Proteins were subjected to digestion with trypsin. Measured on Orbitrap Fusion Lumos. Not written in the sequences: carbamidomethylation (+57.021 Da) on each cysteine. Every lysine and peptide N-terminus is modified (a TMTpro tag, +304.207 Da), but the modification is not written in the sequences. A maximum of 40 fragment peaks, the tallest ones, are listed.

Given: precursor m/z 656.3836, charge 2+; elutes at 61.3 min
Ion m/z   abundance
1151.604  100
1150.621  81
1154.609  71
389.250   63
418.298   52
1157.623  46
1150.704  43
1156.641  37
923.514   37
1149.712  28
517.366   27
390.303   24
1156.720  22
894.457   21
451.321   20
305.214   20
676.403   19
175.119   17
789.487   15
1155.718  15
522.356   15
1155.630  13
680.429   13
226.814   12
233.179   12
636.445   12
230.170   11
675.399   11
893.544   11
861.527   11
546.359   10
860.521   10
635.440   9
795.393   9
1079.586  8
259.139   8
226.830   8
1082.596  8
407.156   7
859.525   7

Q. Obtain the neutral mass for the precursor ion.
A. Subtract 1.00728 from the m/z and multiply the result by 2: 1310.753 Da.

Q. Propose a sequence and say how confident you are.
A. IVYQDLTR, 0.99

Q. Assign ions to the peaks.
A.
y3 389.25
b1 418.30
b5 923.51
b2 517.37
a1 390.30
intact tag 305.21
y1 175.12
b3 680.43
y6 795.39
y2-NH3 259.14
YQD internal 407.16